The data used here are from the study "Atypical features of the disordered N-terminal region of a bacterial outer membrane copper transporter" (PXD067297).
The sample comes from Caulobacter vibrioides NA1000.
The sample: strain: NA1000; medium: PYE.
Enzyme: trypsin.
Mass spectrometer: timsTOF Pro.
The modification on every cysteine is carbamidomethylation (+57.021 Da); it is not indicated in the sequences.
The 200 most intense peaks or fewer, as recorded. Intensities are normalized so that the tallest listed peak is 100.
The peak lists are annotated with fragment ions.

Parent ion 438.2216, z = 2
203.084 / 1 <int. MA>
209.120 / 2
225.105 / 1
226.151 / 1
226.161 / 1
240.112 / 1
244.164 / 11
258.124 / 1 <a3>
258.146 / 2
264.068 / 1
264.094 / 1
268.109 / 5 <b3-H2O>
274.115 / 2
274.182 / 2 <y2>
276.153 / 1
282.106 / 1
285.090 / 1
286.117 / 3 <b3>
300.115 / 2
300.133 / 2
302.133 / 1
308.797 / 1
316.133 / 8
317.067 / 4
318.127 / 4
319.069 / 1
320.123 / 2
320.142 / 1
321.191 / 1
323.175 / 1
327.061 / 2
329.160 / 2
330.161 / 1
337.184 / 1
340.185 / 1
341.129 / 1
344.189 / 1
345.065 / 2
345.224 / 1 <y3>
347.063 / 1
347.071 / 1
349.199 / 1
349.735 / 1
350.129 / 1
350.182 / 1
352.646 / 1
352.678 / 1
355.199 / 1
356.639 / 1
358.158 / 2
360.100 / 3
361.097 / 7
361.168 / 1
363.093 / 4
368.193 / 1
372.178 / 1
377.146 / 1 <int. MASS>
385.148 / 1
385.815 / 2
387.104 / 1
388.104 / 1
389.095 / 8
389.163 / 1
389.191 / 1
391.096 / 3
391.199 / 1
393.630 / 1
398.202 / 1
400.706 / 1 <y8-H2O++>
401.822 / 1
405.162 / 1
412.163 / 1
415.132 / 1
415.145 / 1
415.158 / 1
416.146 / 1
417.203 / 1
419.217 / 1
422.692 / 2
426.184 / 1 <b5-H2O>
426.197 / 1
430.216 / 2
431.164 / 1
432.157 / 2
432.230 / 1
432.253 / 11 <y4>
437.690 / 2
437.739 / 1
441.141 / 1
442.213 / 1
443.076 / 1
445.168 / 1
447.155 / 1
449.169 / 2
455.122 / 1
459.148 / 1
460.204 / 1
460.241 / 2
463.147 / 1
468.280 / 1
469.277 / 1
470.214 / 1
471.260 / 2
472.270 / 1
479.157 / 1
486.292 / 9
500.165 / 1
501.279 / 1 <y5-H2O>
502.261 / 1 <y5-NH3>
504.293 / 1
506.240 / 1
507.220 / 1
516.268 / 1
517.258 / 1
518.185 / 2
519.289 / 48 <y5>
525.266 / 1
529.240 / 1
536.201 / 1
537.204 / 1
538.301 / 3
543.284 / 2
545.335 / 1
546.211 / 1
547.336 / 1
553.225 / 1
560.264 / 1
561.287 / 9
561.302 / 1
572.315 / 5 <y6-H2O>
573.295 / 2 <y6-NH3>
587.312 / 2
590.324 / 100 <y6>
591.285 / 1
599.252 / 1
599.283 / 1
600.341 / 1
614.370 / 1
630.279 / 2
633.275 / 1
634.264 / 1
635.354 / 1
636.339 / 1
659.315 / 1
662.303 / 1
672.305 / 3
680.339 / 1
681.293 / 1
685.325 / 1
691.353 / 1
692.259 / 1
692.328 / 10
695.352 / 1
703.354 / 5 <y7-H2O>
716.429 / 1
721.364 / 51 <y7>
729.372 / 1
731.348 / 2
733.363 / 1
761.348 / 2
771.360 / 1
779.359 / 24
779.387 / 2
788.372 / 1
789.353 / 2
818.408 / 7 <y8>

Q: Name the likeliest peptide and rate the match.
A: GPMASSAVR
Estimated confidence: high, 99%

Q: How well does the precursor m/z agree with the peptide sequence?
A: Compared with the calculated m/z (438.2238), the error amounts to -5.1 ppm.

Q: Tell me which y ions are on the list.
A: y2, y3, y4, y5, y6, y7 and y8.

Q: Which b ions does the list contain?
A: b3.